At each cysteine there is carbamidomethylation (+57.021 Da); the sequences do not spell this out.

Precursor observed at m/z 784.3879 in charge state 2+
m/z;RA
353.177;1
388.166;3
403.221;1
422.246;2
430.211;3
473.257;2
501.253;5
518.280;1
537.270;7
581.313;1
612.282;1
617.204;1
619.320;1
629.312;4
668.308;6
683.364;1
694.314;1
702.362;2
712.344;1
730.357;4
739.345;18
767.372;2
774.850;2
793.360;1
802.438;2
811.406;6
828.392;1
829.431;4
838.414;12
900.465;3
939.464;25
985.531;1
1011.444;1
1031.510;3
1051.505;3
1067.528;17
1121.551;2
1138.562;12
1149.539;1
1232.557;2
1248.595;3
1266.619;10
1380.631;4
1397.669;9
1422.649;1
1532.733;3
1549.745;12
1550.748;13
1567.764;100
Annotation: 422.246 [y3 +FQK]; 537.270 [y4 +D]; 668.308 [y5 +M]; 739.345 [y6 +A]; 838.414 [y7 +V]; 939.464 [y8 +T]; 1067.528 [y9 +Q]; 1138.562 [y10 +A]; 1266.619 [y11 +Q]; 1397.669 [y12 +M]; 430.211 [b4]; 501.253 [b5 +A]; 629.312 [b6 +Q]; 730.357 [b7 +T]; 829.431 [b8 +V]; 900.465 [b9 +A]; 1031.510 [b10 +M]; 1121.551 [y10-17]; 1248.595 [y11-18]; 1380.631 [y12-17]; 612.282 [b6-17]; 712.344 [b7-18]; 811.406 [b8-18]; 473.257 [a5]; 702.362 [a7]; 1567.764 [precursor]; 388.166 [internal GMQA]
Rank 1: LGMQAQTVAMDFQK (prob. 0.99)
Modifications: none
Calculated monoisotopic mass: 1566.7534 Da
Precursor error: +5.0 ppm
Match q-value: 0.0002
Order not shown by the fragments: L1-G2, F12-K14

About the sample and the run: This one is from Phytophthora nicotianae. Sample details: material: zoospore flagella membrane fraction; time: zoospore stage; medium: V8 liquid medium, then 2% water agar for 7 days, zoospores released in water; extract: membrane-enriched (Mem-PER), SDS-PAGE gel band in-gel tryptic digest. Digestion protease: trypsin. Acquisition was done on timsTOF Pro.